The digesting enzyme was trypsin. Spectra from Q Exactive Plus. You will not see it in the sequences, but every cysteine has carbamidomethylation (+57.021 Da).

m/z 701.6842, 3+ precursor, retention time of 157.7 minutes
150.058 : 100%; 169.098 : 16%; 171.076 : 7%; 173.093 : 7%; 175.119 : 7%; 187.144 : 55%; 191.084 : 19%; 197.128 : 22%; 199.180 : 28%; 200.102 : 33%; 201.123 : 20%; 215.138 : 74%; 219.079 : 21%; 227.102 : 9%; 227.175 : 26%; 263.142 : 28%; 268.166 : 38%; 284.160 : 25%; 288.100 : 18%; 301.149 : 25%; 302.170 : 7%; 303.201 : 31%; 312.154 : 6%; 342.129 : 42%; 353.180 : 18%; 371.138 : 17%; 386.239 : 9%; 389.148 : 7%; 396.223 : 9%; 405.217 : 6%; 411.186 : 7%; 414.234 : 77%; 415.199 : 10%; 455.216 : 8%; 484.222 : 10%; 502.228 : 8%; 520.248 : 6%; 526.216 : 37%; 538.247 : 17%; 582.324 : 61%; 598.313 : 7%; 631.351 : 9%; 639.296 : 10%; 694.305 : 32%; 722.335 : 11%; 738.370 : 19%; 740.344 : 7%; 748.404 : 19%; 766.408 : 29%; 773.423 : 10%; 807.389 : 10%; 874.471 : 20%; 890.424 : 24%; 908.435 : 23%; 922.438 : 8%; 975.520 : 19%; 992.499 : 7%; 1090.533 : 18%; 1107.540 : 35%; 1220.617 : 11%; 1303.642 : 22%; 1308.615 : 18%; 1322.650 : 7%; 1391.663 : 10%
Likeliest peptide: LTAQPAPSPEDLTLSMSTIM
Match probability: 0.90
Formula: C90H151N21O32S2
Calculated mass: 2102.0275 Da
Precursor error: +1.5 ppm
Cleavages seen: 8 of 19
Termini: one end was not made by the enzyme
Annotation:
150.058	y1
169.098	internal PA
173.093	internal TA
187.144	a2
191.084	internal SM-28
197.128	b2-18
200.102	internal AQ
201.123	internal LS
215.138	b2
219.079	internal SM
227.102	internal PE
263.142	y2
268.166	b3-18
284.160	internal TLS-18
301.149	internal TAQ
302.170	internal TLS
342.129	internal PED
353.180	internal PAPS
386.239	a4
396.223	b4-18
411.186	internal PSPE
414.234	b4
455.216	internal PEDL
526.216	internal PSPED
582.324	b6
639.296	internal PSPEDL
748.404	b8-18
766.408	b8
992.499	b10
1220.617	b12
1303.642	b13-18